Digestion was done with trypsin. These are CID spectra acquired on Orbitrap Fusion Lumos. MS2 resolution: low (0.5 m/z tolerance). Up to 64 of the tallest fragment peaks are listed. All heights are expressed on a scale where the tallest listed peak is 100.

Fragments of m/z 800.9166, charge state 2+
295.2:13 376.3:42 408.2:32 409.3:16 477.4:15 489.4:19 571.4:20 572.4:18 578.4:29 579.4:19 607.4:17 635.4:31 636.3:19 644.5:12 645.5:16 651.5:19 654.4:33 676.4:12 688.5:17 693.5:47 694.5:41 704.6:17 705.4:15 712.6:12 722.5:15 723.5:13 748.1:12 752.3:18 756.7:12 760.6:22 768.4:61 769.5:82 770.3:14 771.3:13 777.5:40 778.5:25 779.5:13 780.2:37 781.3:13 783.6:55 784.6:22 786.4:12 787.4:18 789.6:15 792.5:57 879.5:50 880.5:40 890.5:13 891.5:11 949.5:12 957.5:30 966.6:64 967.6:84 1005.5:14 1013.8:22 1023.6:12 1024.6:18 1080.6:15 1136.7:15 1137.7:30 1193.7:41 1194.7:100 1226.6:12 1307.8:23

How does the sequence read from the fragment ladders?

The neutral mass calculated from the precursor m/z 800.9166 and charge 2+ is 1599.819 Da.

y series (read from the C-terminus; start 19.018, water plus a proton):
y1 376.3: +357.3 = K(+229.16)
y2 477.4: +101.1 = T
y3 578.4: +101.0 = T
y4 693.5: +115.1 = D
y5 879.5: +186.0 = W
y6 966.6: +87.1 = S
y8 1136.7: +170.1 = possibly A + V, or G + L/I
y9 1193.7: +57.0 = G
Remainder from the last y ion to MH+: 407.1 = residues left unassigned

b series, read from the N-terminus, beginning at a proton (1.007):
b2 295.2: +294.2 = possibly F + F, or F + M(+15.99), or M + Y, or M(+15.99) + M(+15.99)
b3 408.2: +113.0 = L/I
b? 635.4: +227.2 = possibly A + R, or L/I + N, or Q + V
b? 722.5: +87.1 = S
b? 1023.6: +301.1 = possibly D + W
Remaining mass between the last b ion and MH+ - H2O: 559.2 = residues left unassigned

Putting the steps together: [294.2 Da]LG[170.1 Da]SWDTTK[TMT6plex]. This is not a full sequence. Any L could be I.

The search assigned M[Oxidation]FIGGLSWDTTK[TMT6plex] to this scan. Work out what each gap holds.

The gap of 294.2 is M[Oxidation]F, calculated 294.104.
The gap of 170.1 is GL, calculated 170.106.
The whole peptide comes to 1599.817 Da, against 1599.819 measured.

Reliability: 99%
Peak assignments: 376.3 (y(1)); 477.4 (y(2)); 578.4 (y(3)); 693.5 (y(4)); 879.5 (y(5)); 966.6 (y(6)); 1136.7 (y(8)); 1193.7 (y(9)); 295.2 (b(2)); 408.2 (b(3)); 635.4 (b(6)); 722.5 (b(7)); 1023.6 (b(9)); 676.4 (y(4)-NH3); 949.5 (y(6)-NH3); 890.5 (b(8)-H2O); 1005.5 (b(9)-H2O); 607.4 (a(6))